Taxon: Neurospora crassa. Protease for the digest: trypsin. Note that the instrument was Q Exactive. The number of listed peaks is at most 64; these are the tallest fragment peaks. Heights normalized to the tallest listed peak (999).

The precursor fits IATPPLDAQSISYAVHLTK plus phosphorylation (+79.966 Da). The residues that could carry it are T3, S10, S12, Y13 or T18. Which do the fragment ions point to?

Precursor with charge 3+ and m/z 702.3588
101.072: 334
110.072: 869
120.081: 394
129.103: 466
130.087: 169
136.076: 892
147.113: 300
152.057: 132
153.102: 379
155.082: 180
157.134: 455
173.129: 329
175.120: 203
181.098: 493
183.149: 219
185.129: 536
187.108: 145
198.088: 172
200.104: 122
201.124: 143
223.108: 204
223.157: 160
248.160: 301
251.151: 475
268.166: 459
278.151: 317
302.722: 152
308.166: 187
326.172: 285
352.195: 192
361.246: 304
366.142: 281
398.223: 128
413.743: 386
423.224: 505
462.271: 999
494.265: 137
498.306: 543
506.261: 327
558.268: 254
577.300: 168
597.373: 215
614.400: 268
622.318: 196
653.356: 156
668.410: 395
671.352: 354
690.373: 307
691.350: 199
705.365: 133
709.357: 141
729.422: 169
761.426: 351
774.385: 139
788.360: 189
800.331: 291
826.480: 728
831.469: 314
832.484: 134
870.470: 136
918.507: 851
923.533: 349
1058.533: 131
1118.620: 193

The modification must be on T3, not on S10, to fit b(3) at 366.142, b(7) at 788.360 and y(10) at 1118.620. Supporting ion data: b(3) at 366.142, y(8) at 918.507 and y(10) at 1118.620. Fit: T3, not S12. It is T3, and not Y13, that fits b(3) at 366.142, y(7) at 831.469 and y(8) at 918.507. So it is T3: IAT(+79.97)PPLDAQSISYAVHLTK.

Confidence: confident
Marked peaks:
imm. Q: 101.072
imm. H: 110.072
y(1)-H2O: 129.103
y(1)-NH3: 130.087
imm. Y: 136.076
y(1): 147.113
a(2): 157.134
int(SI-CO): 173.129
b(2): 185.129
int(AQ): 200.104
int(SI): 201.124
int(HL-CO): 223.157
y(2): 248.160
int(HL): 251.151
b(3)-H3PO4: 268.166
int(PLD): 326.172
y(3): 361.246
b(3): 366.142
int(PPLD): 423.224
b(5)-H3PO4: 462.271
int(PPLDA): 494.265
y(4): 498.306
y(5): 597.373
int(PPLDAQ): 622.318
y(6): 668.410
b(8)-H3PO4: 761.426
b(7): 788.360
y(7): 831.469
y(16)²⁺: 870.470
y(8): 918.507
y(10): 1118.620